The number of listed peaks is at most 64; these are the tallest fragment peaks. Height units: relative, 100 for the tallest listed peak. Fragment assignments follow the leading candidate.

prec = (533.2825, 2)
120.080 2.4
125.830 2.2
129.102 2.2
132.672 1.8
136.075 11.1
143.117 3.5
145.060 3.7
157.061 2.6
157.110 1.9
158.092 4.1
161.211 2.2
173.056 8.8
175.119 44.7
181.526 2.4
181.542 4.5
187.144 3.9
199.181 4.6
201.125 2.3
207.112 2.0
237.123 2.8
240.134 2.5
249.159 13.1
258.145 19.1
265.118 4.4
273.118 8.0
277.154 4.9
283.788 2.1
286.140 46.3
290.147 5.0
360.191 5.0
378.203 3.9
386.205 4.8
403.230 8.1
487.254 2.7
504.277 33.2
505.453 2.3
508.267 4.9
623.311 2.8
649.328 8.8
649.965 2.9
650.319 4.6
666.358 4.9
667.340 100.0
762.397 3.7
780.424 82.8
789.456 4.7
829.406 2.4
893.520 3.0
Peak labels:
mz,ion
175.12,y1
290.15,y2
403.23,y3
504.28,y4
667.34,y5
780.42,y6
173.06,b2
286.14,b3
157.11,y1-H2O
158.09,y1-NH3
273.12,y2-NH3
386.21,y3-NH3
487.25,y4-NH3
649.33,y5-H2O
650.32,y5-NH3
145.06,a2
258.15,a3
237.12,internal-YT-CO
249.16,internal-IY-CO
265.12,internal-YT
277.15,internal-IY
360.19,internal-IYT-H2O
378.20,internal-IYT
136.08,imm Y
Call: N(+0.98)GIIYTLN(+0.98)R (98%)
PTMs: deamidation on N1 and deamidation on N8
Calculated monoisotopic mass: 1064.5502 Da
Error: +0.2 ppm
Source protein: Methanol dehydrogenase large subunit (MxaF1) (mxaF, D5MI78)
Location: 355-363

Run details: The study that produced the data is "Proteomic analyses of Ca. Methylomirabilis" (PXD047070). The sample is from Methylomirabilis (SeqCode). Biomass ground in liquid nitrogen, lysed with protease inhibitors, sonicated; proteins reduced, alkylated, trypsin digested, C18 desalted; nanoLC C18 80 min gradient, Orbitrap data-dependent acquisition, m/z 350-1200. The sample: treatment: methane-dependent complete denitrification; method: LC-MS/MS data-dependent acquisition. Protease: trypsin. The experiment used HCD for fragmentation.